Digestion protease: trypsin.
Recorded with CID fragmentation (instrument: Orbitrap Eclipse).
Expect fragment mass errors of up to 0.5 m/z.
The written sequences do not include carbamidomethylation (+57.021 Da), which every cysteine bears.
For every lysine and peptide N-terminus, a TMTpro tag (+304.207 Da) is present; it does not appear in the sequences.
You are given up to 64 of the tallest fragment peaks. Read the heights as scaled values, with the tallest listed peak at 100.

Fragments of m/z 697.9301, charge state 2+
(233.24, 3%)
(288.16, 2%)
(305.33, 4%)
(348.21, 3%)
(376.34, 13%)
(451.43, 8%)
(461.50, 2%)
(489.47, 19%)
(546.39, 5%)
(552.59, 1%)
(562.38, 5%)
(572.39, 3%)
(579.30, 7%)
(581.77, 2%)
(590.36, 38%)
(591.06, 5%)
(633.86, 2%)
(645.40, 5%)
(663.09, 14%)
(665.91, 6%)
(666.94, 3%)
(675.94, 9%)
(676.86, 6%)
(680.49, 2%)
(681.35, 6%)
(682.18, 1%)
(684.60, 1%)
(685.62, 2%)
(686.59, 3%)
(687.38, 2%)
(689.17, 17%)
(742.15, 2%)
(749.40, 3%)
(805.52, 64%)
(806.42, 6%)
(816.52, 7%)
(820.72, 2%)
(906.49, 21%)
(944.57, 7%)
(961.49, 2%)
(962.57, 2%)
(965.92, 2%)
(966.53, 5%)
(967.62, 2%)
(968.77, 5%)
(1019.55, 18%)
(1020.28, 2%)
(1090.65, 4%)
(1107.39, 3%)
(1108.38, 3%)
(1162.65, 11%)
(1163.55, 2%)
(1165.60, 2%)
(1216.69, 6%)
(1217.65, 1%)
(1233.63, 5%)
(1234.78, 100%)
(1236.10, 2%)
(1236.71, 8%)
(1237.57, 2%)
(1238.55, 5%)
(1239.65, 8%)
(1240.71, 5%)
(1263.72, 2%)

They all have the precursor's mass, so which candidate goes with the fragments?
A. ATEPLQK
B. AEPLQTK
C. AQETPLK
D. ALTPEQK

Candidate D.

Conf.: 99%
Fragment assignments: a1 = 348.21; b1 = 376.34; y1 = 451.43; a2 = 461.50; b2 = 489.47; b3-H2O = 572.39; y2 = 579.30; b3 = 590.36; precursor-H2O++ = 689.17; y4 = 805.52; y4 isotope = 806.42; b5 = 816.52; y5 = 906.49; b6 = 944.57; y6 = 1019.55